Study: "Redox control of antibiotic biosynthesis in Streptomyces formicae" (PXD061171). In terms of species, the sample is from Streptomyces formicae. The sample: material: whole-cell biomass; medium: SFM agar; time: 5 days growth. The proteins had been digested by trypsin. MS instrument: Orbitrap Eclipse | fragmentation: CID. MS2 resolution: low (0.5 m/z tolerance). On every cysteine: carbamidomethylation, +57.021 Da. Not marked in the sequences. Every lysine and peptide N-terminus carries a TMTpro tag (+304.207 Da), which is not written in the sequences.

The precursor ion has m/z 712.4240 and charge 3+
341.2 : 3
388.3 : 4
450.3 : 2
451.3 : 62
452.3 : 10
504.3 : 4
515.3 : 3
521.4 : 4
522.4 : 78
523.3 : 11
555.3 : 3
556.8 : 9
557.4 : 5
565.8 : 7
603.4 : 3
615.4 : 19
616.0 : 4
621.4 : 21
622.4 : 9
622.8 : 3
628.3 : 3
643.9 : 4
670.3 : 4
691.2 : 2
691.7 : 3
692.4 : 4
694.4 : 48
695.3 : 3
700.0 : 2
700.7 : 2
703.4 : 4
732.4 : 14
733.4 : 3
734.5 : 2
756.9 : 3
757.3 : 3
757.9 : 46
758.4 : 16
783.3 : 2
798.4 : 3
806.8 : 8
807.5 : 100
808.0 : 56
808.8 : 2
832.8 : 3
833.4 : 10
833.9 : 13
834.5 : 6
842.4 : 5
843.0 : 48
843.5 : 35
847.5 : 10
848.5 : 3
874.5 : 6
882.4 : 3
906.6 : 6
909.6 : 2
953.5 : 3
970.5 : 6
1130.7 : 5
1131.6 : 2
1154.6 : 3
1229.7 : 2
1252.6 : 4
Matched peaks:
- y1+ +K, 451.3
- y2+ +A, 522.4
- y3+ +V, 621.4
- y6+ +GDL, 906.6
- b5+, 732.4
- b6+ +D, 847.5
- b9+ +PSV, 1130.7
- b10+ +V, 1229.7
- b11++ +G, 643.9
- b13++ +DL, 757.9
- b14++ +V, 807.5
- b15++ +A, 843.0
- y3-H2O+, 603.4
- b9-H2O++, 556.8
- b15-H2O++, 833.9
- b4-H2O+ or b10++, 615.4
- y1+ iso1, 452.3
- y2+ iso1, 523.3
- y3+ iso1, 622.4
- b5+ iso1, 733.4
- b6+ iso1, 848.5
- b9+ iso1, 1131.6
Peptide candidates: {"GAVTVDPSVVGDLVAK": "confident"}
PTMs: only the fixed ones | Formula: C83[13C]14H165N19[15N]4O29 | Theoretical neutral mass: 2134.2495 Da | Mass error: +0.3 ppm | Share of listed intensity explained: 62% | Bond coverage: 8 of 15 | Taxon: Streptomyces formicae | Measured neutral mass: 2134.250 Da